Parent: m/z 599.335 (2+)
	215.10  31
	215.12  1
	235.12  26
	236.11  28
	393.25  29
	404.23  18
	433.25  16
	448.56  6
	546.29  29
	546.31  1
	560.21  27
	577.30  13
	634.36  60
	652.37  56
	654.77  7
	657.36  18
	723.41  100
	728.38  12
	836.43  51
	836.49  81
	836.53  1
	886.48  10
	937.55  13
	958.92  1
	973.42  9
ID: FDVLAPH[Carbamidomethyl]LTK
Reliability: 35%
Other contenders: none close
Fragment assignments:
	215.10  31 [unassigned]
	215.12  1 [unassigned]
	235.12  26 [unassigned]
	236.11  28 [unassigned]
	393.25  29 [unassigned]
	404.23  18 [unassigned]
	433.25  16 [unassigned]
	448.56  6 [unassigned]
	546.29  29 [b(5)]
	546.31  1 [unassigned]
	560.21  27 [unassigned]
	577.30  13 [unassigned]
	634.36  60 [y(5)-18]
	652.37  56 [y(5)]
	654.77  7 [unassigned]
	657.36  18 [unassigned]
	723.41  100 [y(6)]
	728.38  12 [unassigned]
	836.43  51 [unassigned]
	836.49  81 [y(7)]
	836.53  1 [unassigned]
	886.48  10 [unassigned]
	937.55  13 [unassigned]
	958.92  1 [unassigned]
	973.42  9 [unassigned]

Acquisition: The sample was obtained from Mus musculus. Sample conditions: method: nanoLC-MS/MS, timsTOF Pro. Digested with trypsin.